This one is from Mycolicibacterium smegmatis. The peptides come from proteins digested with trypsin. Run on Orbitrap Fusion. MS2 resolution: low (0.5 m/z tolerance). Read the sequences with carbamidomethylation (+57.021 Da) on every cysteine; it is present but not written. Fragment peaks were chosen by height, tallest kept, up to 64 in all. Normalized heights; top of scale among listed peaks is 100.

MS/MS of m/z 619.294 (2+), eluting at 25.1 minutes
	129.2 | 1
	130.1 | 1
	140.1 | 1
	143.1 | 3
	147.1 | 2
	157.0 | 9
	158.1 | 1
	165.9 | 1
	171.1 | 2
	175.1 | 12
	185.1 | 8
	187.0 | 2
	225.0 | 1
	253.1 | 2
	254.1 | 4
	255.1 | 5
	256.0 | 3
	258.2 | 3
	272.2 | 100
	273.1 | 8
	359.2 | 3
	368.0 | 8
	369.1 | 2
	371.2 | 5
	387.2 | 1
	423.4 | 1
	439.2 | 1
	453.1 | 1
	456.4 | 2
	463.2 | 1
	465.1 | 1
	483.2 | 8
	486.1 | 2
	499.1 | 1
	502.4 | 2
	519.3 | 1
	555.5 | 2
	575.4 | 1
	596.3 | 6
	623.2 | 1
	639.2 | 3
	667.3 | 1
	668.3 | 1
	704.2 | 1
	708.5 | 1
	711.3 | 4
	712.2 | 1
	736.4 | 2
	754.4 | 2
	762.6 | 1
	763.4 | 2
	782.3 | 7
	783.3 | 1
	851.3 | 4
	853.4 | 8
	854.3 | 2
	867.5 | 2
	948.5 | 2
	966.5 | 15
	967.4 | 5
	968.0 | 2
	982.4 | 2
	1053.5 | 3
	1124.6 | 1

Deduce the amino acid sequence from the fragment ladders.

Precursor m/z = 619.294, charge = 2+, neutral mass = 1236.573 Da.

y fragments, read from the C-terminus, starting with one water and one proton (19.018):
y1 175.1: +156.1 = R
y2 272.2: +97.1 = P
y? 639.2: +367.0 = residues not identified by this step
y? 867.5: +228.3 = a gap (could be D + L/I, or E + V, or M + P, or N + N, in either order)
y? 982.4: +114.9 = D
y? 1053.5: +71.1 = A
From: last y ion; to: whole peptide (MH+); difference: 184.1 = a gap (could be A + L/I, or P + S, in either order)

b-ion series, N-terminus onward, starting at 1.007 (a proton):
b2 185.1: +184.1 = a gap (could be A + L/I, or P + S, in either order)
b? 371.2: +186.1 = a gap (could be W, or A + D, or E + G, or S + V, in either order)
b? 736.4: +365.2 = residues not identified by this step
b? 851.3: +114.9 = D
b? 966.5: +115.2 = D
Remaining mass between the last b ion and MH+ - H2O: 253.1 = a gap (could be P + R, in either order)

b 736.4 plus y 639.2 differs from the neutral mass plus two protons by 137.0 = H

Partial sequence: <184.1>AD<228.3>HDDPR.

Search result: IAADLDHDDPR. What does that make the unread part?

The gap of 184.1 is IA, calculated 184.121.
The gap of 228.3 is LD, calculated 228.111.
Peptide mass: 1236.573 Da (calculated).

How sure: 0.99
Peak labels: 175.1 (y1 +R), 272.2 (y2 +P), 639.2 (y5 +HDD), 867.5 (y7 +LD), 982.4 (y8 +D), 1053.5 (y9 +A), 185.1 (b2 +IA), 371.2 (b4 +AD), 736.4 (b7 +LDH), 851.3 (b8 +D), 966.5 (b9 +D), 254.1 (y2-H2O), 255.1 (y2-NH3), 157.0 (a2 or y1-H2O), 483.2 (y8-H2O^2 or y8-NH3^2), 967.4 (b9 M+1)